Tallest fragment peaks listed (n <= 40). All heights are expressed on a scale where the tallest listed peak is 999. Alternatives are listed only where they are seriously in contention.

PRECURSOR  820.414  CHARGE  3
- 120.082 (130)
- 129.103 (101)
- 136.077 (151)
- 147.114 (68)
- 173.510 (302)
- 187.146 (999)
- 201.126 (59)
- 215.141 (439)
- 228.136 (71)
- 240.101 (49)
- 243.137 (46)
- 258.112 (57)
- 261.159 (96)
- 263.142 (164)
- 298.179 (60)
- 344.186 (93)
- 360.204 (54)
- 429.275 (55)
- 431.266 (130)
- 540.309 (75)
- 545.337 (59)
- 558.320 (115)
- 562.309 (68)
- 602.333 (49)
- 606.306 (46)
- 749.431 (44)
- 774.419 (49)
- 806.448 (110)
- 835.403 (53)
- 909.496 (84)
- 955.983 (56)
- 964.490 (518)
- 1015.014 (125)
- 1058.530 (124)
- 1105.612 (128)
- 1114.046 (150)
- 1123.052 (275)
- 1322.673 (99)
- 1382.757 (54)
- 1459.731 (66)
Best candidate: TIESTPSGNLHGC[Carbamidomethyl]PVSFLMGLNK
Posterior probability: 0.99
Other candidates: none in contention
Modified residues: carbamidomethylation on C13 | Monoisotopic mass: 2458.1985 Da | Share of listed intensity explained: 71% | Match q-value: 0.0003 | Protein: Arginase (CAR1, P00812) | Position in protein: 153-175 | Protein's organism: Saccharomyces cerevisiae | Termini: one end was not made by the enzyme | Order taken from the database: T1-I2, P6-L10, G12-C13, P14-V15, S16-L18, G20-L21
Peak assignments: 120.08 = imm. F, 129.10 = y1-H2O, 147.11 = y1, 187.15 = a2, 215.14 = b2, 228.14 = int. NL, 243.14 = int. IE, 261.16 = y2, 344.19 = b3, 431.27 = y4, 562.31 = y5, 606.31 = int. PSGNLH, 909.50 = y8, 955.98 = y18-NH3^2, 964.49 = y18^2, 1015.01 = y19^2, 1058.53 = y20^2, 1105.61 = y10, 1114.05 = y21-H2O^2, 1123.05 = y21^2, 1322.67 = y12, 1459.73 = y13

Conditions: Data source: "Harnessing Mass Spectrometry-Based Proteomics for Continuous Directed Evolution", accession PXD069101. Derived from Saccharomyces cerevisiae. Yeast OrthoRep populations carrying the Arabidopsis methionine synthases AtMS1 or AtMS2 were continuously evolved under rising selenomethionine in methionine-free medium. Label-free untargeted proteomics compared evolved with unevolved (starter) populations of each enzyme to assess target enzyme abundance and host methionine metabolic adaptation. Enzyme: trypsin. Fragmented using HCD.